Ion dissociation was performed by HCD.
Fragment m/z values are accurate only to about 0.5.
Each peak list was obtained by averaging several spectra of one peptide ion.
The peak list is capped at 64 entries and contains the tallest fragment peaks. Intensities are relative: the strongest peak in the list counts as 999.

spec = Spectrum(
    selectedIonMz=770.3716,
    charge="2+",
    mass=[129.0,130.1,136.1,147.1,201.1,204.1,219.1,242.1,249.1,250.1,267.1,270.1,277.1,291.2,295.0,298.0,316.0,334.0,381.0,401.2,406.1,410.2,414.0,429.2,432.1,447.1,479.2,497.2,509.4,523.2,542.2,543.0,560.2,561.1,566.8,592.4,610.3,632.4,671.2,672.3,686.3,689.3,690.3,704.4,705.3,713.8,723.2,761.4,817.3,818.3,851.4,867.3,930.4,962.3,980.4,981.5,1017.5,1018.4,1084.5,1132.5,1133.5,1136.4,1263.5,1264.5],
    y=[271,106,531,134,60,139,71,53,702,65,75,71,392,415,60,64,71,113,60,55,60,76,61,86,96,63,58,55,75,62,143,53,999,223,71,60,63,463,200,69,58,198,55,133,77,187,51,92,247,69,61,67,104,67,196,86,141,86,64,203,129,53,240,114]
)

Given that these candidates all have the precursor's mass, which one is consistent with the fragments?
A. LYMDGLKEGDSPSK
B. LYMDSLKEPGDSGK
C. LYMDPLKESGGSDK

It is B, LYMDSLKEPGDSGK. b and y ions matched to peaks: 10 for A, 21 for B and 11 for C.

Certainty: 0.99
Peak identities:
* 560.2 = y6
* 249.1 = a2
* 136.1 = Y immonium
* 632.4 = y12++
* 291.2 = y3
* 277.1 = b2
* 129.0 = y1-H2O
* 817.3 = y8
* 1263.5 = y12
* 561.1 = y6 13C
* 1132.5 = y11
* 671.2 = y7-H2O
* 689.3 = y7
* 980.4 = b8
* 713.8 = y13++
* 542.2 = y6-H2O
* 1017.5 = y10
* 204.1 = y2
* 147.1 = y1
* 1133.5 = y11 13C
* 1264.5 = y12 13C
* 930.4 = y9
* 761.4 = parent-H2O++
* 981.5 = b8 13C
* 1018.4 = y10 13C
* 509.4 = y10++
* 566.8 = y11++
* 818.3 = y8 13C
* 523.2 = b4
* 851.4 = b7
* 406.1 = y4
* 690.3 = y7 13C
* 723.2 = b6